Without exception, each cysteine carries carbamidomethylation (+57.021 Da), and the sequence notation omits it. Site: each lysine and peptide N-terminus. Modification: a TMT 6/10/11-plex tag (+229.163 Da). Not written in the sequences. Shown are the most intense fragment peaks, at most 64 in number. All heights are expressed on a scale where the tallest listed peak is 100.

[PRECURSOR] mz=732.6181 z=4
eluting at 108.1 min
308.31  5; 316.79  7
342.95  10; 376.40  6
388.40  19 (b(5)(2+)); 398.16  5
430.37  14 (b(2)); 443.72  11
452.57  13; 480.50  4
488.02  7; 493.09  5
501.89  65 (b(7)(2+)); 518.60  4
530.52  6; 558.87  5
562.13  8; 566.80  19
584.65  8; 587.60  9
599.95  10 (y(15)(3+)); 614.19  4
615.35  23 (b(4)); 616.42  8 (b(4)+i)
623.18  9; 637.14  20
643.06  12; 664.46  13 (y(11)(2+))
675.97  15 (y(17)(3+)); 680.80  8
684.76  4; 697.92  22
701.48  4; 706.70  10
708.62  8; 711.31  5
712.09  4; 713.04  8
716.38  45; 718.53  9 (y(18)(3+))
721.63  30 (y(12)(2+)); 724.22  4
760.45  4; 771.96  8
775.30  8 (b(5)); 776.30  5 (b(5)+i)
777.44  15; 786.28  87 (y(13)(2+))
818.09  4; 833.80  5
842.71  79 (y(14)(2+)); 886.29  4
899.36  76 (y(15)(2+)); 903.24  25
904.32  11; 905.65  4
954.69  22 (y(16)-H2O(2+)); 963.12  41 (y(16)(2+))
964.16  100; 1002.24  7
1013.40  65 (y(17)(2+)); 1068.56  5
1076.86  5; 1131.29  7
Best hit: SIANCQVELLENCGHSVVMERPR
Certainty: 99%
Calculated monoisotopic mass: 2926.4415 Da; Precursor mass error: +0.6 ppm; Share of listed intensity explained: 54%; Cleavages seen: 10 of 22; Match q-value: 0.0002; Species: Homo sapiens; Precursor neutral mass: 2926.443 Da; Order not shown by the fragments: S1-I2, A3-N4, C13-R23

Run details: Species sampled: Homo sapiens. Conditions of this sample: run type: fraction series; material: hiPSC-derived pancreatic endocrine cells and adult pancreatic islets (mixed in TMT pool); extract: basic pH reversed-phase peptide fraction. The peptides come from proteins digested with trypsin. Instrument: Orbitrap Fusion, CID. The fragment scans are low resolution (about ±0.5 m/z).